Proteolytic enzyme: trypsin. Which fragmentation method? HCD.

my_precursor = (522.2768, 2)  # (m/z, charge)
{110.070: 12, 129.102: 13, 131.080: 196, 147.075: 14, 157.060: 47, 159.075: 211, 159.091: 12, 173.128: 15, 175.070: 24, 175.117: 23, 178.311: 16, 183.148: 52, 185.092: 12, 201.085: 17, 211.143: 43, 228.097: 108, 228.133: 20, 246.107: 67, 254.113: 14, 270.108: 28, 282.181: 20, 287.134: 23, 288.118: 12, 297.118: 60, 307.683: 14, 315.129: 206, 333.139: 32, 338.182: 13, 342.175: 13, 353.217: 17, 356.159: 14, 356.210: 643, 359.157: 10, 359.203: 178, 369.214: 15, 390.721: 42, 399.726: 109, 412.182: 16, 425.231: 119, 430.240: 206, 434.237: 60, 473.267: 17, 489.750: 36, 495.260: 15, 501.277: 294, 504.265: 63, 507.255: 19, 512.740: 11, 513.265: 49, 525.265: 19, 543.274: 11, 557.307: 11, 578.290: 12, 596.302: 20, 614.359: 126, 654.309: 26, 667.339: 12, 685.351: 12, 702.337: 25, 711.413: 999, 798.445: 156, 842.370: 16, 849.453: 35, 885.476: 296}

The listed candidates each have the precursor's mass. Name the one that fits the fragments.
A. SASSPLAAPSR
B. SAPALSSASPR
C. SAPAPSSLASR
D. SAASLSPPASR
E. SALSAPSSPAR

It's A: SASSPLAAPSR. The number of matched b and y ions is 16 for A, 6 for B, 4 for C, 4 for D and 5 for E.

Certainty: 99%
Explained peaks:
mz,ion
711.413,y(7)
356.210,y(7)^2
885.476,y(9)
501.277,y(5)
159.075,b(2)
315.129,b(4)-H2O
430.240,y(4)
131.080,a(2)
359.203,y(3)
798.445,y(8)
614.359,y(6)
399.726,y(8)^2
228.097,b(3)-H2O
246.107,b(3)
434.237,y(9)-H2O^2
183.148,int PL-CO
157.060,int SS-H2O
211.143,int PL
390.721,y(8)-H2O^2
333.139,b(4)
175.070,int SS
175.117,y(1)
282.181,int PLA
596.302,b(7)-H2O
525.265,b(6)-H2O
353.217,int PLAA
412.182,b(5)-H2O
369.214,int SPLA
147.075,int SS-CO
307.683,y(6)^2
342.175,y(3)-NH3
667.339,b(8)-H2O
685.351,b(8)
185.092,int SP
543.274,b(6)